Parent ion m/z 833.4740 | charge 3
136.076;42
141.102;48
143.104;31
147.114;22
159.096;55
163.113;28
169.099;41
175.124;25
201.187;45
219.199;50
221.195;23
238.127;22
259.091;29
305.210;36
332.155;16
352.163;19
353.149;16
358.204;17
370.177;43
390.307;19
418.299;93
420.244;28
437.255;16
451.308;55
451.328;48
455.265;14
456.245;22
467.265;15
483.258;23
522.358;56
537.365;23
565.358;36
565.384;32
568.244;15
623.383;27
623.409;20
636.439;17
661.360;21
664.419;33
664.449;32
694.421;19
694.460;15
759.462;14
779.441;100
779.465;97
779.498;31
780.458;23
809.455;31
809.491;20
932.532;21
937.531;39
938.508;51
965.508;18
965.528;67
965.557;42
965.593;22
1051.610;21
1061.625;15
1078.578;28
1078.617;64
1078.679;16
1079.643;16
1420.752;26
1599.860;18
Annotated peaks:
  522.358 y2
  623.409 y3
  809.455 y5
  938.508 y6
  1051.610 y7
  1420.752 y11
  418.299 b1
  565.358 b2
  779.465 b4
  965.528 b5
  1078.617 b6
  390.307 a1
  537.365 a2
  636.439 a3
  483.258 internal PASNL
  305.210 intact tag
What it could be: {"(itraq8)-LFVDWIPASNLEDATAK(itraq8)": "99%"}
Molecular formula: C101[13C]14H180N26[15N]2O33 | Theoretical neutral mass: 2497.3678 Da | Explained intensity: 33% | Cleavages seen: 10 of 16 | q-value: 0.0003 | Measured neutral mass: 2497.400 Da | Residues whose order the peaks leave open: V3-D4, P7-N10, D13-A14, A16-K17

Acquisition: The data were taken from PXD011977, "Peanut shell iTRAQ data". Origin (species): Arachis hypogaea. Experimental condition: run type: fraction series; material: shell; extract: high-pH reversed-phase peptide fraction; itraq channels: mixed treatment conditions. Digest: trypsin. MS used: TripleTOF 5600.